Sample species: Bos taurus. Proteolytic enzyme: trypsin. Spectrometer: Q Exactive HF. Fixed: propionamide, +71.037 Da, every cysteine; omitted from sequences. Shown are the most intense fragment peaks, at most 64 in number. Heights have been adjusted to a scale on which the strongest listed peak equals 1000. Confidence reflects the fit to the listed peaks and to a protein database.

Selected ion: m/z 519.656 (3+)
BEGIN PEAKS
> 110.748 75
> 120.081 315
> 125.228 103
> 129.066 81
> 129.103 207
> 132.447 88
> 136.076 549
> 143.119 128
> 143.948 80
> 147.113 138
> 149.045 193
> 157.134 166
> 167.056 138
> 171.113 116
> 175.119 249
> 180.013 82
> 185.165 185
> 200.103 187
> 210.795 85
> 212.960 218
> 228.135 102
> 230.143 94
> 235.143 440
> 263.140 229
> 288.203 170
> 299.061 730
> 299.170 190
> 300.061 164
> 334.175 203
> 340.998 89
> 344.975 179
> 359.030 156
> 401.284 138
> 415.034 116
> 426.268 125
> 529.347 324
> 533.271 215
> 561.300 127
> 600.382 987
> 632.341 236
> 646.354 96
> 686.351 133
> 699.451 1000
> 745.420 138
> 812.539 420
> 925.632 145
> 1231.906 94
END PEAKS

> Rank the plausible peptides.
VYAVGAALIVAQLLR
How sure: 99%
Alternative assignments: none

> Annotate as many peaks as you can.
129.066 (int GA); 136.076 (Imm-Y); 143.119 (int AV-CO); 171.113 (int AV); 175.119 (y1); 200.103 (int AQ); 228.135 (int AVG); 235.143 (a2); 263.140 (b2); 288.203 (y2); 299.170 (int VAQ); 334.175 (b3); 401.284 (y3); 426.268 (int AQLL); 529.347 (y4); 561.300 (b6); 600.382 (y5); 632.341 (b7); 699.451 (y6); 745.420 (b8); 812.539 (y7); 925.632 (y8)

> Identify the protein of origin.
Polyprenol dehydrogenase (DHRSX, A0AAA9TWU9), residues 13 to 27; number of other genes with the same peptide: 1.

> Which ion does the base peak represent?
Peak at m/z 699.451, assigned y6: the last 6 residues (VAQLLR), charge 1+.

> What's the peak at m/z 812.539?
The peak at m/z 812.539 is y7: the last 7 residues (IVAQLLR), charge 1+.

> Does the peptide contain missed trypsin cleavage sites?
No, none.